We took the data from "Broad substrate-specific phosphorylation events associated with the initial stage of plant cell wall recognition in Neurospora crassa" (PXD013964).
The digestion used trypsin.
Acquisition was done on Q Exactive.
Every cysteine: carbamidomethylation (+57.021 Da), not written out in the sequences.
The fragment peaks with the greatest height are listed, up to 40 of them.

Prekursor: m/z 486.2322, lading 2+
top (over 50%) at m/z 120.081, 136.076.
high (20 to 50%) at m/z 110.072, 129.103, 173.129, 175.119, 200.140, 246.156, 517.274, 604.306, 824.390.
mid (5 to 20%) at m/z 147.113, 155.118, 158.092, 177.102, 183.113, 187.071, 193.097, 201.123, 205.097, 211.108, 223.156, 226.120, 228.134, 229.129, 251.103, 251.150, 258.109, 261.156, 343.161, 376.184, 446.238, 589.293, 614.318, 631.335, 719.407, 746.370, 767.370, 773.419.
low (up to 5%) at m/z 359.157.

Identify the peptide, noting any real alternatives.
* FGYSAAEAR: confident, 99%

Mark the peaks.
y1 = 175.119; y2 = 246.156; y4 = 446.238; y5 = 517.274; y6 = 604.306; y7 = 767.370; y8 = 824.390; b2 = 205.097; y1-NH3 = 158.092; y2-NH3 = 229.129; a2 = 177.102; internal YS = 251.103; internal AAEA = 343.161; internal SAAE = 359.157; immonium F = 120.081; immonium Y = 136.076

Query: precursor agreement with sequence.
The computed m/z is 486.2327; the error is therefore -1.0 ppm.

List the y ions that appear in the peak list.
y1, y2, y4, y5, y6, y7 and y8.

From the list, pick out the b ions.
b2.